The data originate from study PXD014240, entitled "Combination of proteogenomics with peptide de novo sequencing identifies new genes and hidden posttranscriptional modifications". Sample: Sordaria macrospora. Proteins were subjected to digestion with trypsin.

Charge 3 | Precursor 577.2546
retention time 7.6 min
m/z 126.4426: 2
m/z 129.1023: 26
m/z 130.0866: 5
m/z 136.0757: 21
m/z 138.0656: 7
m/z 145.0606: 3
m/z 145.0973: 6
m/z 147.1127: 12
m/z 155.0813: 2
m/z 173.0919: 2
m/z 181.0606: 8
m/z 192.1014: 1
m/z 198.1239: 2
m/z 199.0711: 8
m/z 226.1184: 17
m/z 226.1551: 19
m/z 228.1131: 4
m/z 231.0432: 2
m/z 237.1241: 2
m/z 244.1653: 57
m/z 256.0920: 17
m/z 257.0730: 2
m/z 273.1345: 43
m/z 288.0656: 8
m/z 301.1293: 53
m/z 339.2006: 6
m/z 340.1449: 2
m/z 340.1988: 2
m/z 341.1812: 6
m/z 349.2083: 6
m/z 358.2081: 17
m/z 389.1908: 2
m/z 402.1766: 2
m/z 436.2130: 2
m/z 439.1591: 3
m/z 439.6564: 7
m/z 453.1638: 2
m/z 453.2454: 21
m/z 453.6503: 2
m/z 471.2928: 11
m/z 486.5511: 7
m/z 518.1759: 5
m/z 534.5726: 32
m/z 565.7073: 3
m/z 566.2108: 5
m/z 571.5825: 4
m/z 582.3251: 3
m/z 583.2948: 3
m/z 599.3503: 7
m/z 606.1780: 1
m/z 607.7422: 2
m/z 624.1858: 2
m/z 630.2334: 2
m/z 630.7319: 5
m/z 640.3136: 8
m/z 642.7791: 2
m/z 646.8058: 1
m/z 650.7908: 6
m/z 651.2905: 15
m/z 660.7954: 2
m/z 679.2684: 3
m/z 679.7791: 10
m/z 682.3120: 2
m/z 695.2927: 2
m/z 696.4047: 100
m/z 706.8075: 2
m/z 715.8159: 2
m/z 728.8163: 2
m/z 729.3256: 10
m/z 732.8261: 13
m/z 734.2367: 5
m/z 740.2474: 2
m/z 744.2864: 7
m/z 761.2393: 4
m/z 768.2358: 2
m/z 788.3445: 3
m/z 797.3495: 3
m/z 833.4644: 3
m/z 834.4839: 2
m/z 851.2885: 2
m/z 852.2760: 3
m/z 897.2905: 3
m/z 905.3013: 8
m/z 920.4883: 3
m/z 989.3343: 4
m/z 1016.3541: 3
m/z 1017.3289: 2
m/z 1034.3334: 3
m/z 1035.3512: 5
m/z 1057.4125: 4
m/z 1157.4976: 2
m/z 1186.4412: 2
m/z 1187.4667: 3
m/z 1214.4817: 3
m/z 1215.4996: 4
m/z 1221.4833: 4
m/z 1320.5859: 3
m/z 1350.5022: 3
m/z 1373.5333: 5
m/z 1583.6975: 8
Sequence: HYTC(+305.07)SHPQINPK (prob. 0.90)
Mods: glutathionylation on C4 | Calculated mass: 1728.7348 Da | Precursor mass error: +4.1 ppm | Share of listed intensity explained: 56% | Cleavages seen: 10 of 11 | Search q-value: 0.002 | Source protein: Glutathione S-transferase omega-like 2 (SMACR_01776, A0A8S9A670) | Residues whose order the peaks leave open: H1-Y2
Fragment assignments:
129.1023,y1-H2O
130.0866,y1-NH3
136.0757,immonium Y
147.1127,y1
198.1239,int. PQ-CO
226.1184,int. PQ
226.1551,y2-H2O
244.1653,y2
273.1345,a2
301.1293,b2
339.2006,int. PQI
340.1988,y3-H2O
341.1812,y3-NH3
358.2081,y3
402.1766,b3
453.2454,int. PQIN
471.2928,y4
571.5825,precursor-NH3 3+
582.3251,y5-NH3
599.3503,y5
630.2334,b8 2+
696.4047,y6
833.4644,y7
897.2905,b5
920.4883,y8